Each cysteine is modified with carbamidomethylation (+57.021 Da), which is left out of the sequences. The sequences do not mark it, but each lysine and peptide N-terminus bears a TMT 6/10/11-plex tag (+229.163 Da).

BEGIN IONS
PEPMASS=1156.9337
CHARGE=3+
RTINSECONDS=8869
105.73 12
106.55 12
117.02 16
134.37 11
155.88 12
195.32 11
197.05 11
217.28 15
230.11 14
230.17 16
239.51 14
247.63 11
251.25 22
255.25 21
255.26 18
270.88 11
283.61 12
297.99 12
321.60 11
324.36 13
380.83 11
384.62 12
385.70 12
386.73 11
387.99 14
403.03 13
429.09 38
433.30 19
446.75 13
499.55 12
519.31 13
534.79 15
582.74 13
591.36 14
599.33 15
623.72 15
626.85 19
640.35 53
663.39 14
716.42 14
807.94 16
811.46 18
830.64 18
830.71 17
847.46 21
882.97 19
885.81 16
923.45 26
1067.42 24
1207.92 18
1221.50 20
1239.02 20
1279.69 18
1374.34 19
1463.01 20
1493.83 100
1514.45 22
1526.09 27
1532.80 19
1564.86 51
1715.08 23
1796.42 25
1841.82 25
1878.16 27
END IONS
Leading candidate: YKPESSEITAESITQFCTQFTEGK
Confidence in the match: strong, 90%
PTMs: only the fixed ones
Monoisotopic mass: 3467.7739 Da
Backbone bonds with an ion: 6 of 23
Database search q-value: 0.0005
Organism: Cyprinodon variegatus
Neutral mass: 3467.779 Da
Order not shown by the fragments: Y1-E7, I8-T9, S12-F20, T21-E22, G23-K24
Peak identities: 433.30 [y2 +GK] | 663.39 [y4 +TE] | 1279.69 [b7] | 640.35 [b7++] | 1493.83 [b9 +IT] | 1564.86 [b10 +A] | 847.46 [b11++ +E] | 230.17 [whole tag]

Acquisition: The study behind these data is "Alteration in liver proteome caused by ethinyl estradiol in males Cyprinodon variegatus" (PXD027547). The sample comes from Cyprinodon variegatus. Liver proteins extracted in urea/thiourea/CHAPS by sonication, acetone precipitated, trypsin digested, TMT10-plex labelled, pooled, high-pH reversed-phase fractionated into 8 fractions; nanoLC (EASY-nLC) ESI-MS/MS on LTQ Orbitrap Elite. The sample: run type: fraction series; material: liver; sex: male; TMT mix: 5 ethinyl estradiol 100 ng/L pools and 5 solvent control (DMSO) pools; time: 7 days exposure. Protein cleavage by trypsin. MS/MS acquired on LTQ Orbitrap Elite.